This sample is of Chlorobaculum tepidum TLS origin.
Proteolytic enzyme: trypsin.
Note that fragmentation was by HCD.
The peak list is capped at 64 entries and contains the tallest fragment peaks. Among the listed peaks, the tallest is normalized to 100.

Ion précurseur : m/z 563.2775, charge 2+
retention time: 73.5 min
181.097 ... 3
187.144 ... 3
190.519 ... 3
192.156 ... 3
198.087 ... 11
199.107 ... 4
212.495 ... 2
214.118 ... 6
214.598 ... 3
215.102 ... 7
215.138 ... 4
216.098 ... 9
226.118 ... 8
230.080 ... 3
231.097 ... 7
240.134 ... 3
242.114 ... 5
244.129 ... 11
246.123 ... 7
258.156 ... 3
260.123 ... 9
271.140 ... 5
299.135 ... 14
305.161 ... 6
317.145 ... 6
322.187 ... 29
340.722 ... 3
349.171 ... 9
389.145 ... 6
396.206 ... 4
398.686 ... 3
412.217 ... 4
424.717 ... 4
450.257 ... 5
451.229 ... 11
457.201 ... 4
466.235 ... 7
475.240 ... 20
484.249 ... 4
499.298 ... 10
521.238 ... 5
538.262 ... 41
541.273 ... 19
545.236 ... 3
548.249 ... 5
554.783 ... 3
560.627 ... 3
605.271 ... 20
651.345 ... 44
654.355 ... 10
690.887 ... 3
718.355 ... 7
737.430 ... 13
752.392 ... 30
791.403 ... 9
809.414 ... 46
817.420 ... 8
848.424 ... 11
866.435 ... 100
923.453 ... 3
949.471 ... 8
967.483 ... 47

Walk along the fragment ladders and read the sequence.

The precursor ion at m/z 563.2775 carries charge 2+, so its neutral mass is 1124.540 Da.

Here is the y series, read from the C-terminus and starting from water plus a proton (19.018):
y2 322.187: +303.169 = maybe F + R; order not shown
y3 451.229: +129.042 = E
y4 538.262: +87.033 = S
y5 651.345: +113.083 = L/I
y6 752.392: +101.047 = T
y7 809.414: +57.022 = G
y8 866.435: +57.021 = G
y9 967.483: +101.048 = T
Delta mass, final y ion to intact peptide (MH+): 158.06 = maybe A + S, or G + T; order not shown

The b-ion series, read from the N-terminus, with a start of 1.007 (one proton):
b 260.123: +259.116 = maybe C + R, or K + M, or M + Q; order not shown
b 317.145: +57.022 = G

These steps get as far as [158.06 Da]TGGTLSE[303.169 Da], leaving the gaps open. Any L could be I.

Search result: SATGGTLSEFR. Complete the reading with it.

SA weighs 158.069, for the gap of 158.06.
FR weighs 303.170, for the gap of 303.169.
Total: 1124.546 Da calculated, 1124.540 Da from the precursor.

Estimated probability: 90%
Marked peaks: 187.14 is internal TL-CO; 198.09 is internal TGG-H2O; 215.14 is internal TL; 216.10 is internal TGG; 242.11 is b3-H2O; 260.12 is b3; 299.14 is b4-H2O; 305.16 is y2-NH3; 317.15 is b4; 322.19 is y2; 396.21 is y7-H2O^2+; 424.72 is y8-H2O^2+; 451.23 is y3; 457.20 is b6-H2O; 475.24 is y9-H2O^2+; 484.25 is y9^2+; 521.24 is y4-NH3; 538.26 is y4; 651.35 is y5; 752.39 is y6; 791.40 is y7-H2O; 809.41 is y7; 848.42 is y8-H2O; 866.44 is y8; 949.47 is y9-H2O; 967.48 is y9
Likely interfering peptide: SGVYLGPEM[Oxidation]R/2 at m/z 562.77, with 244.13 is b3; 548.25 is y4; 605.27 is y5; 718.36 is y6